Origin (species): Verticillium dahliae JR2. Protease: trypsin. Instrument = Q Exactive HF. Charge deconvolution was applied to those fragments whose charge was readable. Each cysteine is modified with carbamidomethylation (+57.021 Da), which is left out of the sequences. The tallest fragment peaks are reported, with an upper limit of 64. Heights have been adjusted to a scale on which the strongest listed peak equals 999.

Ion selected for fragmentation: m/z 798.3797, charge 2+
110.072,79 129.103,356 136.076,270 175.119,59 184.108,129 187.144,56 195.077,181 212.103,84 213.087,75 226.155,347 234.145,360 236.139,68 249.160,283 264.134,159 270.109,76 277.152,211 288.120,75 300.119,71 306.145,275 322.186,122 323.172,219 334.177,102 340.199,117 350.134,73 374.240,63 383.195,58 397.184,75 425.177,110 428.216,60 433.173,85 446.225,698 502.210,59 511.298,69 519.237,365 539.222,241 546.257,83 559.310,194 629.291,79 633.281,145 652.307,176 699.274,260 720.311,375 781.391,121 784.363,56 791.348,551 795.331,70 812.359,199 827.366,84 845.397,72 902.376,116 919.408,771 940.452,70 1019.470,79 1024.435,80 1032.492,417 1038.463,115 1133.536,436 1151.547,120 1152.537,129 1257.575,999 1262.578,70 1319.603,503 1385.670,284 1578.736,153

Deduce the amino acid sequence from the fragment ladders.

Precursor: m/z 798.3797; charge: 2+; neutral mass: 1594.745 Da.

Series: y; read from: C-terminus; start: water plus a proton (19.018):
y1 175.119: +156.101 = R
y ion 519.237: +344.118 = a stretch that the mass alone does not identify
y ion 633.281: +114.044 = N
y ion 720.311: +87.030 = S
y ion 791.348: +71.037 = A
y ion 919.408: +128.060 = Q
y ion 1032.492: +113.084 = L/I
y ion 1133.536: +101.044 = T
y ion 1262.578: +129.042 = E
y ion 1319.603: +57.025 = G
Final y -> MH+: 276.15 = possibly L/I + Y

b series (read from the N-terminus; start 1.007, a proton):
b2 277.152: +276.145 = possibly L/I + Y
b3 334.177: +57.025 = G

That gives (276.145 Da)GETLQASN(344.118 Da)R; these steps do not settle the rest. Leu and Ile weigh the same, so both are written L.

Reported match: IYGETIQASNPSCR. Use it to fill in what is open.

IY weighs 276.147, for the gap of 276.145.
PSC(+57.02) weighs 344.115, for the gap of 344.118.
Peptide mass: 1594.741 Da (calculated).

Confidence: 99%
Fragment annotation: 175.119 is y1, 519.237 is y4, 633.281 is y5, 720.311 is y6, 791.348 is y7, 919.408 is y8, 1032.492 is y9, 1133.536 is y10, 1262.578 is y11, 1319.603 is y12, 277.152 is b2, 334.177 is b3, 502.210 is y4-NH3, 902.376 is y8-NH3, 546.257 is b5-H2O, 249.160 is a2, 270.109 is internal GET-H2O, 288.120 is internal GET, 350.134 is internal YGE, 136.076 is immonium Y